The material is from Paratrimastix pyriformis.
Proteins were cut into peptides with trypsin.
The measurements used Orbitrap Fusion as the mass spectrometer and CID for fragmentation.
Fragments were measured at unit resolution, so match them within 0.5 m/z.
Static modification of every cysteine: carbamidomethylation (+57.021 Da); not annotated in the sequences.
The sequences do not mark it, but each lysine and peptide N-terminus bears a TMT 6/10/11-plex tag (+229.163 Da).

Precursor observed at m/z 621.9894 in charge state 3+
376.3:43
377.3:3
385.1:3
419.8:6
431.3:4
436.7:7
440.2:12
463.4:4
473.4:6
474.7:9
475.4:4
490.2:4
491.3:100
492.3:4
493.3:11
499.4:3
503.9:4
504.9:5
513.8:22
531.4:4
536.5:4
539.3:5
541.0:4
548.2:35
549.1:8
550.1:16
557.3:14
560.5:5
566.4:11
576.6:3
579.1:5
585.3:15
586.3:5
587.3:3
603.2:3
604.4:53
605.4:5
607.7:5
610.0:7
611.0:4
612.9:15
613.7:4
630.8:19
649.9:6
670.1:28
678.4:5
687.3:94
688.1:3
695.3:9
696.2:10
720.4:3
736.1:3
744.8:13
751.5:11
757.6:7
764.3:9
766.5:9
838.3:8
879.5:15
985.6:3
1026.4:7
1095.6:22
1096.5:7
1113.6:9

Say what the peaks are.
- 376.3: y1 +K
- 491.3: y2 +D
- 604.4: y3 +L
- 751.5: y4 +F
- 838.3: y5 +S
- 985.6: y6 +F
- 493.3: y6 2+
- 764.3: b5
- 879.5: b6 +D
- 440.2: b6 2+
- 513.8: b7 2+ +F
- 1113.6: b8 +S
- 557.3: b8 2+
- 630.8: b9 2+ +F
- 687.3: b10 2+ +L
- 744.8: b11 2+ +D
- 473.4: y2-H2O
- 1095.6: b8-H2O
- 548.2: b8-H2O 2+
- 377.3: y1 13C
- 492.3: y2 13C
- 605.4: y3 13C

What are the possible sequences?
SDFGQDFSFLDK - secure

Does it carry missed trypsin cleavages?
Count: 0.

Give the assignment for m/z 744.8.
m/z 744.8 corresponds to b11 2+, i.e. the first 11 residues (SDFGQDFSFLD), charge 2+.